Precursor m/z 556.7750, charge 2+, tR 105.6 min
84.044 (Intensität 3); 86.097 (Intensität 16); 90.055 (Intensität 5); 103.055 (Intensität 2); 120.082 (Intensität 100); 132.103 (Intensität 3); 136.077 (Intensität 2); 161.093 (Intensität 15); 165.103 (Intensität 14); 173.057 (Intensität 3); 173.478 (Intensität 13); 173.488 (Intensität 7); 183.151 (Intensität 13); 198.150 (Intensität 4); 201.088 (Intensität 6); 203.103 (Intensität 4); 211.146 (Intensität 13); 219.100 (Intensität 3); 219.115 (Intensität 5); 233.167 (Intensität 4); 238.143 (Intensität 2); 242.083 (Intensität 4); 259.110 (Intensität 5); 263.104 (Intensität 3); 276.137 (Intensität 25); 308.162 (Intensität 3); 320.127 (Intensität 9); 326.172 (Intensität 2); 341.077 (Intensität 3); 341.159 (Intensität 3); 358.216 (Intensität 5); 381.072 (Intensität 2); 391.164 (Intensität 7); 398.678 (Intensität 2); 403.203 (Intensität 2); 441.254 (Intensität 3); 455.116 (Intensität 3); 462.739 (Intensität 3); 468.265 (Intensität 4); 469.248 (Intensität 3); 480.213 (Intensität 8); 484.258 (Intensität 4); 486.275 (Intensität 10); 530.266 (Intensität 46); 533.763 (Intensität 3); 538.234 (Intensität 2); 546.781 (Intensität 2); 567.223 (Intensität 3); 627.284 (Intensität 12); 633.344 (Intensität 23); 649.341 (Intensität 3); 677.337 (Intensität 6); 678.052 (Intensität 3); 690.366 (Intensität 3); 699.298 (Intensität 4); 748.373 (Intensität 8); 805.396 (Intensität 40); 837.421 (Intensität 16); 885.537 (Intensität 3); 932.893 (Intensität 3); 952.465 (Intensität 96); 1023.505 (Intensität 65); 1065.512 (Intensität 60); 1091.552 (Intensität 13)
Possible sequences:
#1 FQPLFGDFAA - confident
Monoisotopic mass: 1111.5338 Da
Matched intensity: 73%
Bonds covered: 7 of 9
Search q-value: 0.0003
Protein match: Ribosome biogenesis regulatory protein homolog (RRS1, Q15050)
Position in protein: 254-263
Residues the ladder does not order: F1-Q2, P3-L4
Peak labels: y1 +A at 90.055; y2 +A at 161.093; y3 +F at 308.162; y5 +GD at 480.213; y6 +F at 627.284; y8 +PL at 837.421; b2 +FQ at 276.137; b4 +PL at 486.275; b5 +F at 633.344; b6 +G at 690.366; b7 +D at 805.396; b8 +F at 952.465; b9 +A at 1023.505; b2-NH3 at 259.110; b4-H2O at 468.265; b4-NH3 at 469.248; int. GD at 173.057; int. PL-CO at 183.151; int. PL at 211.146; int. FA at 219.115; int. DF at 263.104; int. FGD at 320.127; int. PLF at 358.216; int. GDFA at 391.164; int. PLFGD at 530.266; int. PLFGDF at 677.337; immonium Q-NH3 at 84.044; immonium L/I at 86.097; immonium F at 120.082

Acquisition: Organism of origin: Homo sapiens. Recorded for this sample: run type: fraction series; strain: SK-N-MC expressing HLA-A*02:01; material: cells; health: Ewing sarcoma; treatment: untreated; extract: HLA class I peptides (bb7.2 immunoprecipitation); fraction: 7. No digest: the peptides were measured without adding a protease. Spectra were acquired on Orbitrap Fusion.